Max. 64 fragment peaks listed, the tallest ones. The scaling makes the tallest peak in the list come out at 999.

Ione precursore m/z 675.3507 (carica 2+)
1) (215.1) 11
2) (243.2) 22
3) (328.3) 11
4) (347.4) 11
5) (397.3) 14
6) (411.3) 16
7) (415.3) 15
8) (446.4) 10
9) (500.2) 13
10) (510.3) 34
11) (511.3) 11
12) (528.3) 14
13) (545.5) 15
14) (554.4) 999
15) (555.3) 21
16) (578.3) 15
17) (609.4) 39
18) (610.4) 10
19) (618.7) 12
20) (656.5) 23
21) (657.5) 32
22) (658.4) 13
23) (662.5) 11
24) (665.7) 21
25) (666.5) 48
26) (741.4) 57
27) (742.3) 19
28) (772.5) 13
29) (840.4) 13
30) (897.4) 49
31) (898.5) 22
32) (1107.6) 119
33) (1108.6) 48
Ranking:
#1 IEPLGVYSENTK (very strong, 99%)
Calculated monoisotopic mass: 1348.6874 Da
Share of listed intensity explained: 85%
Bonds covered: 5 of 11
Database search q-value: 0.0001
Residues the ladder does not order: I1-E2, P3-L4, S8-K12
Fragment ions: b2 243.2; b5 510.3; b5 isotope 511.3; y10++ 554.4; y5 578.3; b6 609.4; b6 isotope 610.4; precursor-H2O++ 666.5; y6 741.4; y6 isotope 742.3; b7 772.5; y8 897.4; y8 isotope 898.5; y10 1107.6; y10 isotope 1108.6

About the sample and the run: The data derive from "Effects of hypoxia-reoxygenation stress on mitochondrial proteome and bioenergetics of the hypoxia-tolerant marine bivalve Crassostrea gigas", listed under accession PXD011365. organism=Magallana gigas. Experimental condition: material: gill mitochondria; extract: phosphoprotein-enriched mitochondrial proteins. Proteolysis was carried out with trypsin. The fragment scans are low resolution (about ±0.5 m/z).